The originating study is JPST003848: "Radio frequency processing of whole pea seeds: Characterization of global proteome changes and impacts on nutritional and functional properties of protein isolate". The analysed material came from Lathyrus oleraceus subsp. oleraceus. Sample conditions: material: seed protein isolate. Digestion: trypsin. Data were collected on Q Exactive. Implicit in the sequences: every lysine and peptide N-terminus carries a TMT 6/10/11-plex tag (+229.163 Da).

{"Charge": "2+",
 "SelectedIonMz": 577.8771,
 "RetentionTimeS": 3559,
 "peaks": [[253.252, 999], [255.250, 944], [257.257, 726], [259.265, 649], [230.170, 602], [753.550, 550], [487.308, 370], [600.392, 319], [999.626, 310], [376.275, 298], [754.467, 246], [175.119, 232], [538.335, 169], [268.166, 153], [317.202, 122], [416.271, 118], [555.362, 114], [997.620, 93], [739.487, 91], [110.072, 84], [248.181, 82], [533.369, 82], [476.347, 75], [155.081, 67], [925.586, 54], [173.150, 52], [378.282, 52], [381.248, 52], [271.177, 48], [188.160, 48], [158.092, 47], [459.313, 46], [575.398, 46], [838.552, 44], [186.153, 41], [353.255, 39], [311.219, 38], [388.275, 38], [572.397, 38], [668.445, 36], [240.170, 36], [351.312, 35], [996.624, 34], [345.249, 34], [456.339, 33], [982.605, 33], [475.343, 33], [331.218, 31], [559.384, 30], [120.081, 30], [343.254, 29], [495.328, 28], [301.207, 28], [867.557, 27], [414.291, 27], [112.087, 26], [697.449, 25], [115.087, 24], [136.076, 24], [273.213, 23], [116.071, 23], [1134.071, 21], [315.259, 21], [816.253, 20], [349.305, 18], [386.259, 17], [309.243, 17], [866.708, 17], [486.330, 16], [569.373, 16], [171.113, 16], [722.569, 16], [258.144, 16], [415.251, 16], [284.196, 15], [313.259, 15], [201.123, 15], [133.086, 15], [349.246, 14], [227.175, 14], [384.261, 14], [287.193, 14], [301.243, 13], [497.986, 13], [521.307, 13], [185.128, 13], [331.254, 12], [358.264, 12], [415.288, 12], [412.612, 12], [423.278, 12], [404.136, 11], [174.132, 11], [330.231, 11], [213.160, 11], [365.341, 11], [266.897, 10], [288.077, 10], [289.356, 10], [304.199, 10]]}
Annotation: 175.119 = y1 +R, 555.362 = y5, 668.445 = y6 +L, 739.487 = y7 +A, 838.552 = y8 +V, 317.202 = b1 +S, 416.271 = b2 +V, 487.308 = b3 +A, 600.392 = b4 +L, 697.449 = b5 +P, 754.467 = b6 +G, 867.557 = b7 +L, 158.092 = y1-NH3, 271.177 = y2-NH3, 384.261 = y3-NH3, 538.335 = y5-NH3, 388.275 = a2, 459.313 = a3, 572.397 = a4, 268.166 = int LPG, 284.196 = int VAL, 381.248 = int VALP, 112.087 = imm. R-NH3, 230.170 = cleaved tag
Suggested sequence: SVALPGLLR
Chance of being right: 99%
Other possibilities: none found
Mods: only the fixed ones; Formula: C50[13C]4H96N13[15N]O13; Theoretical neutral mass: 1153.7386 Da; Precursor error: +0.9 ppm; Matched intensity: 32%; Bond coverage: 8 of 8; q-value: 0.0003; Protein: Uncharacterized protein (KIW84_032378, A0A9D5AWI5); Residues: 49-57; Organism: Pisum sativum; Measured neutral mass: 1153.740 Da; Stretches of unproven order: none